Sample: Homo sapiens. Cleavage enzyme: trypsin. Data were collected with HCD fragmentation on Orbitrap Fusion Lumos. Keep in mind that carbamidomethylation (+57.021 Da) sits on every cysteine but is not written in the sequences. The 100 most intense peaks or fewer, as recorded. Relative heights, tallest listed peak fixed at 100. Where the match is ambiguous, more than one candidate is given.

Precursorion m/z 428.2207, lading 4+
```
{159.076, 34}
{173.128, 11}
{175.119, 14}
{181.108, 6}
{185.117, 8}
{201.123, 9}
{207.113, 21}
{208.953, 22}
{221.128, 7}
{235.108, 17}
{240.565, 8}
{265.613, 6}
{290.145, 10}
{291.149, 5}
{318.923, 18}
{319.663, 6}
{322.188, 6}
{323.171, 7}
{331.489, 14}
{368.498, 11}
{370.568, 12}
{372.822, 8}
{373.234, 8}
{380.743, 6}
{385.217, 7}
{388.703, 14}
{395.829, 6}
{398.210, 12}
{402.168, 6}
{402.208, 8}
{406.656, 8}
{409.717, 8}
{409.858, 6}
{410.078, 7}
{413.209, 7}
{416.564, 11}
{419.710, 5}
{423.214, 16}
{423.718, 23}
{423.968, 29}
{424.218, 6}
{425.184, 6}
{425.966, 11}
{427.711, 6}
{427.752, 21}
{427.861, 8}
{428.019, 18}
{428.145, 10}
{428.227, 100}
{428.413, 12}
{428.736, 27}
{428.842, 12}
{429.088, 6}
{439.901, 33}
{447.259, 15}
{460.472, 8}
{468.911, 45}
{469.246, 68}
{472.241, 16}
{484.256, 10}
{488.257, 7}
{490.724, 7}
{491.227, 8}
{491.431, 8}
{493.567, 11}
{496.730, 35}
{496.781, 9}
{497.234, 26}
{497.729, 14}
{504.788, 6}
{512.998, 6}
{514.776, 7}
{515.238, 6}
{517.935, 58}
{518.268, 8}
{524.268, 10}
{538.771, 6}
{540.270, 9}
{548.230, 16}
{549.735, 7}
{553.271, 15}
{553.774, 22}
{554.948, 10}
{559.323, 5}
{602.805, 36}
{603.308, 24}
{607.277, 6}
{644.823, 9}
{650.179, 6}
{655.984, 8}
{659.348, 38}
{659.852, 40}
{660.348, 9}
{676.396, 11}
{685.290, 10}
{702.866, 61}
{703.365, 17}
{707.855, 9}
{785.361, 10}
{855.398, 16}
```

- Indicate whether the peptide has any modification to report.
  No, there is none to report.

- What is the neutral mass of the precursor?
  1708.854 Da, calculated as (m/z − 1.00728) × 4.

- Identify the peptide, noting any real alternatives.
  GTFSLVIHAVHEEDR
Confidence: almost certain

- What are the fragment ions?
  y1 (175.119) | y2 (290.145) | y4 (548.230) | y5 (685.290) | y7 (855.398) | y8^2 (496.730) | y8^3 (331.489) | y9^2 (553.271) | y10^2 (602.805) | y10^3 (402.208) | y11^2 (659.348) | y11^3 (439.901) | y12^2 (702.866) | y12^3 (468.911) | y13^3 (517.935) | y13^4 (388.703) | b2 (159.076) | y4-H2O^2 (265.613) | p-H2O^4 (423.718) | int(SL-CO) (173.128) | int(SL) (201.123) | int(FS-CO) (207.113) | int(FS) (235.108) | int(IHA) (322.188) | int(FSLV) (447.259) | p-H2O^4 iso1 (423.968) | p-H2O^4 iso2 (424.218) | y12^3 iso1 (469.246) | y8^2 iso1 (497.234) | y13^3 iso1 (518.268) | y10^2 iso1 (603.308) | y11^2 iso1 (659.852) | y11^2 iso2 (660.348) | y12^2 iso1 (703.365)